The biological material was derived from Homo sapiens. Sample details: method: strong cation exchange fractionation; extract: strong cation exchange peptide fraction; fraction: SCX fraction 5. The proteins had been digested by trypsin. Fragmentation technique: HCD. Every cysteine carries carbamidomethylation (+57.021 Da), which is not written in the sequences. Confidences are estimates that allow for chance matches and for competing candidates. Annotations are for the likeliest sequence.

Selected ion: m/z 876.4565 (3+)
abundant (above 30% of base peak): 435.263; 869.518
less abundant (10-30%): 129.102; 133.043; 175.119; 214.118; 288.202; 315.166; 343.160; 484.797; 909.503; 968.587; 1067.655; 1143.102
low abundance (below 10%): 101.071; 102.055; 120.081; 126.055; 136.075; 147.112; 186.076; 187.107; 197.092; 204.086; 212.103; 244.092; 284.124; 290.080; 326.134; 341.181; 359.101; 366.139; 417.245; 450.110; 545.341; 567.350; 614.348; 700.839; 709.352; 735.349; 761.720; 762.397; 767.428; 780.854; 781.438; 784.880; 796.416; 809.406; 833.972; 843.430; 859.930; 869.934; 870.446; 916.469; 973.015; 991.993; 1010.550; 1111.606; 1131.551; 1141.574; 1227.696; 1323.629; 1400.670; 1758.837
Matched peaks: 175.119 -> y1 +R, 288.202 -> y2 +L, 417.245 -> y3 +E, 545.341 -> y4 +K, 869.518 -> y7 +PNL, 435.263 -> y7++, 968.587 -> y8 +V, 484.797 -> y8++, 1067.655 -> y9 +V, 1227.696 -> y10 +C, 614.348 -> y10++, 809.406 -> y13++ +TCE, 859.930 -> y14++ +T, 916.469 -> y15++ +I, 973.015 -> y16++ +L, 1143.102 -> y19++ +PDK, 843.430 -> y21+++ +NE, 214.118 -> b2 +VN, 343.160 -> b3 +E, 796.416 -> b7, 909.503 -> b8 +I, 1010.550 -> b9 +T, 1111.606 -> b10 +T, 1400.670 -> b12 +CE, 700.839 -> b12++, 780.854 -> b13++ +C, 1758.837 -> b15 +VV, 197.092 -> b2-NH3, 326.134 -> b3-NH3, 315.166 -> a3, 870.446 -> p-H2O+++, 212.103 -> internal-PN, 244.092 -> internal-NE, 290.080 -> internal-CE, 341.181 -> internal-PDK, 450.110 -> internal-CEC, 567.350 -> internal-PDKLI, 102.055 -> E immonium, 133.043 -> C(cam) immonium
Leading candidate: VNEPDKLITTCECVVPNLKELR
Chance of being right: 0.99
Modified residues: only the fixed ones
Matched intensity: 75%
From protein: Titin (TTN, Q8WZ42)
Protein positions: 16681-16702
Protein's organism: Homo sapiens
Observed mass: 2626.348 Da